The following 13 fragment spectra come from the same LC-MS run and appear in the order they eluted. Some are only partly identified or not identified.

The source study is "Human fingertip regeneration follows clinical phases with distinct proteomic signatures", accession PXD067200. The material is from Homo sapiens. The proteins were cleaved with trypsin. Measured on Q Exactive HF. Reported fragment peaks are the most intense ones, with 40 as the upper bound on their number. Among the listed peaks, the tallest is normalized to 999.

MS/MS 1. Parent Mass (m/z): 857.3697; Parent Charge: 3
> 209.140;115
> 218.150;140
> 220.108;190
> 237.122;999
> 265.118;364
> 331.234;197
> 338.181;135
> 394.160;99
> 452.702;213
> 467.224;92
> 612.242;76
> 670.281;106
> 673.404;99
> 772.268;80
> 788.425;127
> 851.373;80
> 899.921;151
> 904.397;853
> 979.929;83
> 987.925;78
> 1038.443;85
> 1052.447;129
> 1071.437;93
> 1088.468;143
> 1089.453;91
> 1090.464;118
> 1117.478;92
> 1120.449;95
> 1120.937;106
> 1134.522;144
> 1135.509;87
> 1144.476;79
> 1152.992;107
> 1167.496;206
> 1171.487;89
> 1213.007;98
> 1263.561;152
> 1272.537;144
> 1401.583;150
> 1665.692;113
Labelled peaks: none
Potential peptides: not identified
Observed mass: 2569.087 Da

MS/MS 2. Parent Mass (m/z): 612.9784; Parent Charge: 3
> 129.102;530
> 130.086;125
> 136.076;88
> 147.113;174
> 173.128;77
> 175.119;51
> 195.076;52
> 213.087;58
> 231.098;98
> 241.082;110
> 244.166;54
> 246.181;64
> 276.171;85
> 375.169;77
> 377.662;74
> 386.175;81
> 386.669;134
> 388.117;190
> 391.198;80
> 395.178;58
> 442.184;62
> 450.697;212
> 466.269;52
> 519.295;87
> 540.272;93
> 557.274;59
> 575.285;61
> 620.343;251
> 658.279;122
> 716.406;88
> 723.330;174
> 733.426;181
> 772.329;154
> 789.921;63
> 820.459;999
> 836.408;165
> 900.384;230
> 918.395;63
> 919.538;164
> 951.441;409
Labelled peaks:
147.113 y1
246.181 y2
519.295 y4
620.343 y5
733.426 y6
820.459 y7
789.921 y13++
918.395 b7
129.102 y1-H2O
130.086 y1-NH3
716.406 y6-NH3
241.082 b2-H2O
658.279 b5-H2O
772.329 b6-H2O
386.669 b6-H2O++
900.384 b7-H2O
450.697 b7-H2O++
231.098 a2
375.169 internal-LTC[+57.0215]
Potential peptides:
#1 EEMTK[+57.0215]NQVSLTC[+57.0215]LVK, probability 0.60
#2 EEM[+57.0215]TKNQVSLTC[+57.0215]LVK, probability 0.10
Positional isomers that this scan does not fully resolve.
Observed mass: 1835.913 Da

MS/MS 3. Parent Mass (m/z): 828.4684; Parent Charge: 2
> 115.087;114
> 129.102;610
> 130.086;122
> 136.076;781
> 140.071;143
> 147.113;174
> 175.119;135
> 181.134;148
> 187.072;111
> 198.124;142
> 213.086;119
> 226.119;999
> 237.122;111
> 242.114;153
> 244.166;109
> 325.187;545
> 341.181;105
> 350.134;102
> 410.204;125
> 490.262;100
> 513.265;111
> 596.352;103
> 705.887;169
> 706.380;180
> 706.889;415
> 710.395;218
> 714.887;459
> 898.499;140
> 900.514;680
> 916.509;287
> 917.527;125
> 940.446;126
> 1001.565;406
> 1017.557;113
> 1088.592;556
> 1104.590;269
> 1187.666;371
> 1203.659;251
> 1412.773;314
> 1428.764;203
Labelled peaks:
175.119 y1
490.262 y4
900.514 y8
1001.565 y9
1088.592 y10
1187.666 y11
1428.764 y13
714.887 y13++
705.887 y13-H2O++
706.380 y13-NH3++
341.181 internal-VP[+15.9949]Q
Potential peptides:
#1 KVP[+15.9949]QVSTPTLVEVSR, probability 0.50
Observed mass: 1654.922 Da

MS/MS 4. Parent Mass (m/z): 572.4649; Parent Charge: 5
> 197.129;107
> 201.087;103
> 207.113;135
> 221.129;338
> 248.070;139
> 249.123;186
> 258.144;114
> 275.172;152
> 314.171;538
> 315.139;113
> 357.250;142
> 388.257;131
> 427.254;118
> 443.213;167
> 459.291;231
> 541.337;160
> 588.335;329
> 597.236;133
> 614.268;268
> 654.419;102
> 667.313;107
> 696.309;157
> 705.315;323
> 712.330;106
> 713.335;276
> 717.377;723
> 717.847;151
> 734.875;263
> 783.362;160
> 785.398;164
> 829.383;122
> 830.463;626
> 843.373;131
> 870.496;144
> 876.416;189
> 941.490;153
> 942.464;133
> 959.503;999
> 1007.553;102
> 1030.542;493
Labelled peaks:
275.172 y2
717.847 y11++
783.362 y12++
876.416 y14++
315.139 b2
614.268 b5
713.335 b6
258.144 y2-NH3
829.383 y6-H2O
597.236 b5-NH3
696.309 b6-NH3
843.373 b7-NH3
314.171 internal-EAL
Potential peptides:
#1 WQQGNVFSC[+57.0215]SVMHEALHNH[+57.0215]YTQK, probability 0.10
#2 WQQGNVFSC[+57.0215]SVMHEALH[+57.0215]NHYTQK, probability 0.10
#3 WQQGNVFSC[+57.0215]SVMH[+57.0215]EALHNHYTQK, probability 0.10
Positional isomers that this scan does not fully resolve.
Observed mass: 2857.288 Da

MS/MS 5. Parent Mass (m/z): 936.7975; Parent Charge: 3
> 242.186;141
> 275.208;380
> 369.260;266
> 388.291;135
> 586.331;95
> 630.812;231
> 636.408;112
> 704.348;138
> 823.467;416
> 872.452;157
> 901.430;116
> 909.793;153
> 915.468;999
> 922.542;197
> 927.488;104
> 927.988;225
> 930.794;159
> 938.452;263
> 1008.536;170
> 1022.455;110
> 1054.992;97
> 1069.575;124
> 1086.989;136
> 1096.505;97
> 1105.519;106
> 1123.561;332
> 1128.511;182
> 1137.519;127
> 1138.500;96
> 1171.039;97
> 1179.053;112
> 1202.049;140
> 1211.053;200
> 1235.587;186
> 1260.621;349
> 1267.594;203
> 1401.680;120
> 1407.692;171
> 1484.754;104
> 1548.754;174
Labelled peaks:
275.208 y2
388.291 y3
636.408 y5
1008.536 y8
1123.561 y9
1260.621 y10
630.812 y10++
1407.692 y11
704.348 y11++
369.260 b3
823.467 b7
922.542 b8
1069.575 b9
1401.680 b12
1548.754 b13
1086.989 b18++
1137.519 b19++
1211.053 b20++
1267.594 b21++
1484.754 b13-CH4SO
1128.511 b19-H2O++
1202.049 b20-H2O++
915.468 precursor-CH4SO+++
930.794 precursor-H2O+++
242.186 internal-LK
Potential peptides:
#1 LVRPE[+14.0157]VDVM[+15.9949]C[+57.0215]TAFHDNEETFLKK, probability 0.60
#2 LVRPEVD[+14.0157]VM[+15.9949]C[+57.0215]TAFHDNEETFLKK, probability 0.20
Positional isomers that this scan does not fully resolve.
Protein: Albumin (ALB, P02768)
Observed mass: 2807.371 Da

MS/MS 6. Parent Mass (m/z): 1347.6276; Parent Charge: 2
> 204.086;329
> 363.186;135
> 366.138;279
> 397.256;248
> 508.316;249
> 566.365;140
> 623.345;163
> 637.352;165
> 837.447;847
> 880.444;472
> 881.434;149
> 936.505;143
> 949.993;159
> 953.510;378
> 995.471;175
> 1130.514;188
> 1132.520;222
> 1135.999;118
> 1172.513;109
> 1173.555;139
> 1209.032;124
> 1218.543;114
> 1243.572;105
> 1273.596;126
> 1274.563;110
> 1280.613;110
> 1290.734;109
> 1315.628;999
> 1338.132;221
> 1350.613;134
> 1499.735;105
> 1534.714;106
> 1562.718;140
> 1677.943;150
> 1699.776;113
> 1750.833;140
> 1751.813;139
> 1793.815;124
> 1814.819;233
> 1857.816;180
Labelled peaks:
508.316 y4
637.352 y5
880.444 y7
995.471 y8
1132.520 y9
1350.613 y11
1857.816 y15
397.256 b3
623.345 b5
837.447 b7
936.505 b8
1243.572 b10
1562.718 b13
1699.776 b14
1814.819 b15
1274.563 b21++
1793.815 y15-CH4SO
1218.543 y20-H2O++
1135.999 b19-NH3++
1209.032 b20-H2O++
1315.628 precursor-CH4SO++
Potential peptides:
#1 [+27.9949]-LVRPEVDVM[+15.9949]C[+57.0215]TAFHDNEETFLK, probability 0.85
Cleavages seen: 12 of 21
Protein: Albumin (ALB, P02768)
Observed mass: 2693.241 Da

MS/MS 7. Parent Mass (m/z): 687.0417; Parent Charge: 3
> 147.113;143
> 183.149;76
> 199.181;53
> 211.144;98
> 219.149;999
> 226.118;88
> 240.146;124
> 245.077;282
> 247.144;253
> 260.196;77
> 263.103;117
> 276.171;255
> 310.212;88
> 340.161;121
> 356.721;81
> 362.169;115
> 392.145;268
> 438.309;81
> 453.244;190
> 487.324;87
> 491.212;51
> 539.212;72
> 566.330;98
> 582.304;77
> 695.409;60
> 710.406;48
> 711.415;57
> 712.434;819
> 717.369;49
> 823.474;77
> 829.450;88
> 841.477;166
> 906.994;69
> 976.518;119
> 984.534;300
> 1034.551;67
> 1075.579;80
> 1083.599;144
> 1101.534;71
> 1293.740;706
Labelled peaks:
147.113 y1
260.196 y2
487.324 y4
712.434 y6
356.721 y6++
841.477 y7
984.534 y8
1083.599 y9
1293.740 y11
711.415 y12++
906.994 y15++
247.144 b2
362.169 b3
491.212 b4
976.518 b8
1075.579 b9
695.409 y6-NH3
823.474 y7-H2O
219.149 a2
183.149 internal-PL-CO
211.144 internal-PL
226.118 internal-PQ
245.077 internal-DE
263.103 internal-FD
276.171 internal-FK
310.212 internal-PLV
340.161 internal-PQN
392.145 internal-FDE
438.309 internal-KPLV
453.244 internal-PQNL
539.212 internal-FDEF
566.330 internal-PQNLI
Potential peptides:
#1 VFDEFKPLVE[+14.0157]EPQNLIK, probability 0.90
Cleavages seen: 12 of 16
Protein: Albumin (ALB, P02768)
Observed mass: 2058.103 Da

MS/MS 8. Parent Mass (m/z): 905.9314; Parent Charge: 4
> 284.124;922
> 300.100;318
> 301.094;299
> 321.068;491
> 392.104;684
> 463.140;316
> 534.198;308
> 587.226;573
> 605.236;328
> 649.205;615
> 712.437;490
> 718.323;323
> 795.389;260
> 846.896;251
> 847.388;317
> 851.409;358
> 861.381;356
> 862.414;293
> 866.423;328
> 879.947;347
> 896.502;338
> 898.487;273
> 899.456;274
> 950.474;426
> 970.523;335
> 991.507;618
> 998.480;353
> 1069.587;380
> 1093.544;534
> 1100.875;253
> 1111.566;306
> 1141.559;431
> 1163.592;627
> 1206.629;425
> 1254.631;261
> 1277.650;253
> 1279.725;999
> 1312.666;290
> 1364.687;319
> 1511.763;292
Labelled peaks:
712.437 y6
970.523 y8
1069.587 y9
1279.725 y11
991.507 y24+++
1100.875 y28+++
321.068 b2
392.104 b3
463.140 b4
649.205 b6
284.124 internal-ADP
Potential peptides:
#1 C[+57.0215]C[+57.0215]AAADPHEC[+57.0215]YAKVFDEFK[+42.0106]PLVEEPQNLIK, probability 0.20
#2 C[+57.0215]C[+57.0215]AAADPHEC[+57.0215]YAK[+42.0106]VFDEFKPLVEEPQNLIK, probability 0.15
Positional isomers that this scan does not fully resolve.
Observed mass: 3619.696 Da

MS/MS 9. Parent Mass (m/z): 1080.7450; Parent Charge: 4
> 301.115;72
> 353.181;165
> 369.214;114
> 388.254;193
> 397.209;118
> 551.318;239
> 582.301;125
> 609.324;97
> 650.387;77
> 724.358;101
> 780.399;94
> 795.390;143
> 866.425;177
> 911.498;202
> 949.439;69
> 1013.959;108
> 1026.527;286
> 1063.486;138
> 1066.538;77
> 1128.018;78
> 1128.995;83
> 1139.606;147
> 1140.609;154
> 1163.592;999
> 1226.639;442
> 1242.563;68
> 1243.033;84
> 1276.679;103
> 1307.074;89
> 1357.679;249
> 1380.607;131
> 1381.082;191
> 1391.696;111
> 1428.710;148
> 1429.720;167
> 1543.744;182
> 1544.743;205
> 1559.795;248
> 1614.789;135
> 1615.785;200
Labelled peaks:
609.324 y5
724.358 y6
795.390 y7
866.425 y8
1066.538 y10
1163.592 y11
582.301 y11++
1276.679 y12
1391.696 y13
1559.795 y15
780.399 y15++
1243.033 b20++
1381.082 b22++
369.214 internal-PSLA
397.209 internal-PADL
Potential peptides:
#1 [+43.0058]-EC[+57.0215]C[+57.0215]EKPLLEKSHC[+57.0215]IAEVENDEM[+15.9949]PADLPSLAADFVESK, probability 0.10
#2 EC[+57.0215]C[+57.0215]EK[+43.0058]PLLEKSHC[+57.0215]IAEVENDEM[+15.9949]PADLPSLAADFVESK, probability 0.10
#3 EC[+57.0215]C[+57.0215]EKPLLEK[+43.0058]SHC[+57.0215]IAEVENDEM[+15.9949]PADLPSLAADFVESK, probability 0.10
Positional isomers that this scan does not fully resolve.
Observed mass: 4318.951 Da

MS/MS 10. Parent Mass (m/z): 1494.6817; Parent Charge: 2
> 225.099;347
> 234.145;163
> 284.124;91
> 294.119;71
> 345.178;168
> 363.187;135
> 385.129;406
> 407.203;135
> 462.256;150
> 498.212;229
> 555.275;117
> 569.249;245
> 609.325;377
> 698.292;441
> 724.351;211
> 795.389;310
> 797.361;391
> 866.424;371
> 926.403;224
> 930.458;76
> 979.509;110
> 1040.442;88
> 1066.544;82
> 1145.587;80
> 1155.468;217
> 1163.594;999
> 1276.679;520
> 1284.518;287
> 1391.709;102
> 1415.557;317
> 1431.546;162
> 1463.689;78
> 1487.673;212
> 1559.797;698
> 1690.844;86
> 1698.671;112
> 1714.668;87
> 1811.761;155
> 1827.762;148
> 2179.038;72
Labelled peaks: none
Potential peptides: no peptide assigned
Observed mass: 2987.349 Da

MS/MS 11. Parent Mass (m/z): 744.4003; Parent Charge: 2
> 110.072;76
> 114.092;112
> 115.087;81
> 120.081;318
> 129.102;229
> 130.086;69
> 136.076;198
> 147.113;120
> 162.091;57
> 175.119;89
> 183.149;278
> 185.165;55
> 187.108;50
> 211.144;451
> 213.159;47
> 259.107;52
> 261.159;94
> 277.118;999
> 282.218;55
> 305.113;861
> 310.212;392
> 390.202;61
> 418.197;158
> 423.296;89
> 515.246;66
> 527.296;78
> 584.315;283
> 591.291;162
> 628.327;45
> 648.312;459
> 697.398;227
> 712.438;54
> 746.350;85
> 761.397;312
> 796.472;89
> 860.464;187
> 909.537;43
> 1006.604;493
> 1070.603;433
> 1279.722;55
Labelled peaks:
175.119 y1
591.291 y5
648.312 y6
761.397 y7
860.464 y8
1070.603 y10
305.113 b2
418.197 b3
515.246 b4
628.327 b5
584.315 y6-CH4SO
697.398 y7-CH4SO
796.472 y8-CH4SO
1006.604 y10-CH4SO
527.296 y10-NH3++
277.118 a2
390.202 a3
183.149 internal-LP-CO
185.165 internal-LV-CO
211.144 internal-LP
213.159 internal-LV
310.212 internal-PLV
423.296 internal-LPLV
136.076 Y immonium
Potential peptides:
#1 [+26.0157]-DYLPLVLGPTAM[+15.9949]R, probability 0.85
Cleavages seen: 8 of 12
Protein: Myeloperoxidase (MPO, P05164)
Observed mass: 1486.786 Da

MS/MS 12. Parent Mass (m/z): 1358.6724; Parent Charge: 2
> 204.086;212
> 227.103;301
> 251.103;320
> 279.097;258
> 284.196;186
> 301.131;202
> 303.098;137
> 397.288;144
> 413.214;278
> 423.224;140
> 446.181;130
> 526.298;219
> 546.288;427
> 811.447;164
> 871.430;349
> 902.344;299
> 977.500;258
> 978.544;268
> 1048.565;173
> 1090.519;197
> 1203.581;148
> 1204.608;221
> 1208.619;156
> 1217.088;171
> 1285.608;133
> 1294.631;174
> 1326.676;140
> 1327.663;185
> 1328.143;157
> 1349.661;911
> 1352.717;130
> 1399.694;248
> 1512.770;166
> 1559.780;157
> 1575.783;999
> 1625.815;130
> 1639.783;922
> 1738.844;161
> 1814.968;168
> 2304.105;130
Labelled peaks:
413.214 y3
526.298 y4
1352.717 y11
1814.968 y15
902.344 b7
2304.105 b19
1285.608 b21++
1349.661 precursor-H2O++
Potential peptides:
#1 [+42.0106]-RMPC[+57.0215]AEDYLSVVLNQLC[+57.0215]VLHEK, probability 0.35
Observed mass: 2715.330 Da

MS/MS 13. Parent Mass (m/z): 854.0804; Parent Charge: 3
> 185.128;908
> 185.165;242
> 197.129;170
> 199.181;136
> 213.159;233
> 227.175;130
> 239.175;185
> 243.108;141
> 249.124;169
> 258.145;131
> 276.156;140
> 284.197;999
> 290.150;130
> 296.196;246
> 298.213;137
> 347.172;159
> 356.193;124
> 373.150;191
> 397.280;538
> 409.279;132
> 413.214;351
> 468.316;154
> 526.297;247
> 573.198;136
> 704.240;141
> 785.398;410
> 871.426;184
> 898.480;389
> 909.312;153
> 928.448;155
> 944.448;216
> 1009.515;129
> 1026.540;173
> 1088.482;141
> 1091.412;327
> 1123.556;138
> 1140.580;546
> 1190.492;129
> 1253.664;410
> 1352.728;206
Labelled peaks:
276.156 y2
413.214 y3
526.297 y4
785.398 y6
898.480 y7
1026.540 y8
1140.580 y9
1253.664 y10
1352.728 y11
909.312 b7
258.145 y2-H2O
1009.515 y8-NH3
1123.556 y9-NH3
1091.412 b9-H2O
1190.492 b10-H2O
356.193 internal-LNQ
573.198 internal-PC[+57.0215]AED
Potential peptides:
#1 [+26.0157]-M[+15.9949]PC[+57.0215]AEDYLSVVLNQLC[+57.0215]VLHEK, probability 0.60
#2 [+26.0157]-MP[+15.9949]C[+57.0215]AEDYLSVVLNQLC[+57.0215]VLHEK, probability 0.05
Positional isomers that this scan does not fully resolve.
Observed mass: 2559.219 Da